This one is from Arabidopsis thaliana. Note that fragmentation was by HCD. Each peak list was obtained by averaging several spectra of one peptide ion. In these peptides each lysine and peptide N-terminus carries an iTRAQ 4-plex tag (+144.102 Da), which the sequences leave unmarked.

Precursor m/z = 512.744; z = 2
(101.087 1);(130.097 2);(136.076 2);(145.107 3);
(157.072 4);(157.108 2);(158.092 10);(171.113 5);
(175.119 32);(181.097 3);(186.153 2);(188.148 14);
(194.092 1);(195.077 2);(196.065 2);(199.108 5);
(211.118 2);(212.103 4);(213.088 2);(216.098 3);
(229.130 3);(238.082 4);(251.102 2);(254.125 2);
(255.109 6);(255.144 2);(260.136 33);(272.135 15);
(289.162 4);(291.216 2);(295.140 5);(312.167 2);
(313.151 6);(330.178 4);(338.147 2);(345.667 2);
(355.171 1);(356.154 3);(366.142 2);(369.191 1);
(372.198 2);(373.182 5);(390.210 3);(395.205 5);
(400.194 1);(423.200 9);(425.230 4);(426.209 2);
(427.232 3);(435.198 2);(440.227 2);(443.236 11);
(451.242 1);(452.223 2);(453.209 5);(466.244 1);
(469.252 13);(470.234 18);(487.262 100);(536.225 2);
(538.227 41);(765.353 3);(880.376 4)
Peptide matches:
- DYDPTNR, probability 99%
Formula: C40[13C]3H65N12[15N]O16; Calculated mass: 1023.4743 Da; Source protein: Photosystem I P700 chlorophyll a apoprotein A1 (psaA, P56766)
Fragment ions: 175.119 -> y1, 289.162 -> y2, 390.210 -> y3, 487.262 -> y4, 765.353 -> y6, 260.136 -> b1, 423.200 -> b2, 538.227 -> b3, 157.108 -> y1-H2O, 158.092 -> y1-NH3, 272.135 -> y2-NH3, 372.198 -> y3-H2O, 373.182 -> y3-NH3, 469.252 -> y4-H2O, 470.234 -> y4-NH3, 395.205 -> a2, 171.113 -> internal PT-CO, 181.097 -> internal PT-H2O, 199.108 -> internal PT, 213.088 -> internal DP, 216.098 -> internal TN, 295.140 -> internal PTN-H2O, 313.151 -> internal PTN, 136.076 -> imm. Y, 145.107 -> tag ion